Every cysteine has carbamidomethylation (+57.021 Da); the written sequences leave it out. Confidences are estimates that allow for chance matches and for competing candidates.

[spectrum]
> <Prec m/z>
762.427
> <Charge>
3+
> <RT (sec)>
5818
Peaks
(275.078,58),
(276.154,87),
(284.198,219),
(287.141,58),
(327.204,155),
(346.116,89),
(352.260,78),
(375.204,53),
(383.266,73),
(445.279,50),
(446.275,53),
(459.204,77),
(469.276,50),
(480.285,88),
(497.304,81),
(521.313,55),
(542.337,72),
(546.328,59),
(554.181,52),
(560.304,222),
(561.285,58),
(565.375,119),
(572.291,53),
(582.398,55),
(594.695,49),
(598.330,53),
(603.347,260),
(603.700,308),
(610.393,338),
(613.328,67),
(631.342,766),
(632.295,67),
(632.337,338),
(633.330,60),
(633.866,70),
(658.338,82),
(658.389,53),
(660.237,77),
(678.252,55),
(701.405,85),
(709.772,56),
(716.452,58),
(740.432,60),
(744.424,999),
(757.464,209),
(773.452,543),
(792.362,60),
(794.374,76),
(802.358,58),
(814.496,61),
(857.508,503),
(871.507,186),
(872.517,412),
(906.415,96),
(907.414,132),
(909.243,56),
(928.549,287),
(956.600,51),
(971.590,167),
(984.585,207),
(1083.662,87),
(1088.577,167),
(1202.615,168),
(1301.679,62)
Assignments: 276.154 (y2 +EK), 560.304 (y5 +NGI), 631.342 (y6 +A), 744.424 (y7 +I), 857.508 (y8 +I), 928.549 (y9 +A), 1088.577 (y10 +C), 1202.615 (y11 +N), 1301.679 (y12 +V), 284.198 (b3 +AVL), 383.266 (b4 +V), 497.304 (b5 +N), 610.393 (b6 +I), 757.464 (b7 +F), 814.496 (b8 +G), 871.507 (b9 +G), 984.585 (b10 +I), 1083.662 (b11 +V), 613.328 (y6-H2O), 480.285 (b5-NH3), 740.432 (b7-NH3), 582.398 (a6), 956.600 (a10), 327.204 (LVN internal), 346.116 (NCA internal), 375.204 (NIF internal), 459.204 (NCAI internal)
Peptide: AVLVNIFGGIVNCAIIANGIEK
ID confidence: 99%
Mods: only the fixed ones
Calculated mass: 2284.2613 Da
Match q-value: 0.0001
Precursor neutral mass: 2284.259 Da
Order not shown by the fragments: A1-L3, N18-I20, E21-K22

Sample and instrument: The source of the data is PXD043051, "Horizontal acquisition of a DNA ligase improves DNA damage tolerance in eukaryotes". Sample species: Adineta vaga. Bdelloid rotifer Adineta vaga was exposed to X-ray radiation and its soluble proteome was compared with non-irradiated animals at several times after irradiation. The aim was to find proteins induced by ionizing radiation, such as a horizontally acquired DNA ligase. Sample details: material: whole animal soluble protein extract. Enzymatic digestion was performed using trypsin. These spectra were measured on timsTOF Pro.